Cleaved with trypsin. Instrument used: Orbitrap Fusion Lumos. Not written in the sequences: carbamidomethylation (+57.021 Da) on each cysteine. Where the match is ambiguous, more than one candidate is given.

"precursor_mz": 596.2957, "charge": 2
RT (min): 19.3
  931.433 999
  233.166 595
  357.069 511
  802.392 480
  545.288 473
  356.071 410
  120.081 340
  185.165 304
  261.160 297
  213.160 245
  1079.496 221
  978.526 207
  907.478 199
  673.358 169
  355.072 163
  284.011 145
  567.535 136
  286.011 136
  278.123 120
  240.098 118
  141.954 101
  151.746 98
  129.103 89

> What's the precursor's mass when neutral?
1190.577 Da, i.e. (m/z − 1.00728) × 2.

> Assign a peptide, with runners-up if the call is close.
IFEEQPCLR (99%)

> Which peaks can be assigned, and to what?
931.433 → y(7)
233.166 → a(2)
802.392 → y(6)
545.288 → y(4)
120.081 → F immonium
261.160 → b(2)

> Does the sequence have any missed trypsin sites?
Count: 0.

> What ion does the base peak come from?
The ion y(7) gives the peak at m/z 931.433; it corresponds to the last 7 residues (EEQPCLR), charge 1+.

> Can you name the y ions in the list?
y4, y6 and y7.